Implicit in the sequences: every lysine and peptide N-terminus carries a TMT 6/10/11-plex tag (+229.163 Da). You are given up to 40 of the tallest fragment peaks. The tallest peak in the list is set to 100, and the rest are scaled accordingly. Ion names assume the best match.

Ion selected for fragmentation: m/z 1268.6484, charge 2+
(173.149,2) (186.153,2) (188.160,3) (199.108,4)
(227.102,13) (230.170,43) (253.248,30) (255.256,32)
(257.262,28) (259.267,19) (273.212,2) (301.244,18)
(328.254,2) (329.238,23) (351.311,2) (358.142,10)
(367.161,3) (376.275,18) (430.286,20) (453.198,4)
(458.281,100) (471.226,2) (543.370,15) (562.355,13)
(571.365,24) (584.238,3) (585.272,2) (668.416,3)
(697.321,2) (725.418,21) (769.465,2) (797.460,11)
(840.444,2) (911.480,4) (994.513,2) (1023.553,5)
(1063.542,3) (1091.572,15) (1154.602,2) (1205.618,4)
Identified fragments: internal PE-CO 199.108, internal PE 227.102, intact tag 230.170, a1 301.244, b1 329.238, internal PEM 358.142, y1 376.275, a2 430.286, internal PEPE 453.198, b2 458.281, internal PEMI 471.226, a3 543.370, y2 562.355, b3 571.365, internal PEPEM 584.238, internal PEMIN 585.272, b4 668.416, internal PEPEMI 697.321, y3 725.418, a5 769.465, b5 797.460, y4 840.444, y5 911.480, y6-CH4SO 994.513, b7 1023.553, y7-CH4SO 1091.572, b8 1154.602, y8-CH4SO 1205.618
Candidate peptides:
1. VEIPEPEMINPM[Oxidation]ADYWK: 0.85
2. VEIPEPEM[Oxidation]INPMADYWK: 0.15
Molecular formula: C110[13C]8H180N22[15N]2O33S2 | Theoretical neutral mass: 2535.2795 Da | Intensity explained: 75% | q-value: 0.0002 | Species: Pisum sativum

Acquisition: This sample is of Lathyrus oleraceus subsp. oleraceus origin. Experimental condition: material: seed protein isolate. For digestion, trypsin was used. MS used: Q Exactive.